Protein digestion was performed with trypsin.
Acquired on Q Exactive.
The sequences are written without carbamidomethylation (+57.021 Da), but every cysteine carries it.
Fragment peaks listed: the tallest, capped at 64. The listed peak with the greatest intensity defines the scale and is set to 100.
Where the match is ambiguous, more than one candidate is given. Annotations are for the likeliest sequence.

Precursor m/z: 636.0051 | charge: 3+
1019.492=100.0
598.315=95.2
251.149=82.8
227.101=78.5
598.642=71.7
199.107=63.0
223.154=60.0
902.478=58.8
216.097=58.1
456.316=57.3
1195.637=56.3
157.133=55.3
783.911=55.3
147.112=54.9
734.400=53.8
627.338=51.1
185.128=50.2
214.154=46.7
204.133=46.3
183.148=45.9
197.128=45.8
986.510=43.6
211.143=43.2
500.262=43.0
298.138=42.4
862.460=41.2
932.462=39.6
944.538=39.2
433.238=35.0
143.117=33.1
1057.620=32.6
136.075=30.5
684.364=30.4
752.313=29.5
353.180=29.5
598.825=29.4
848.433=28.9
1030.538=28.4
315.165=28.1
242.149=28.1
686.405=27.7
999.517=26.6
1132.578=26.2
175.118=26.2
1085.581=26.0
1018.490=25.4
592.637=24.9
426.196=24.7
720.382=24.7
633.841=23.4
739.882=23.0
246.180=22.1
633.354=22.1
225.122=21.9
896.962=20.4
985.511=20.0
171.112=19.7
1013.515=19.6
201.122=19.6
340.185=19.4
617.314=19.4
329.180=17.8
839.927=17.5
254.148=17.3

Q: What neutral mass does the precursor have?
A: It comes to 1904.993 Da, via (m/z − 1.00728) × 3.

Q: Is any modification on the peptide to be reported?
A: None.

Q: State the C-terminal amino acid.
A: K, that is, lysine.

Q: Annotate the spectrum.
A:
147.112 → y1 +K
204.133 → y2 +G
433.238 → y4 +TQ
633.354 → y6 +SI
734.400 → y7 +T
862.460 → y8 +Q
999.517 → y9 +H
500.262 → y9++
1195.637 → y11 +PV
633.841 → y12++ +A
684.364 → y13++ +T
783.911 → y15++ +AQ
848.433 → y16++ +E
896.962 → y17++ +P
211.143 → b2 +LP
340.185 → b3 +E
315.165 → y3-NH3
739.882 → y14-NH3++
839.927 → y16-NH3++
183.148 → a2
298.138 → PEA internal
426.196 → PEAQ internal

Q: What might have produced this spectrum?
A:
1) LPEAQTAPVHQTSITQGK	0.99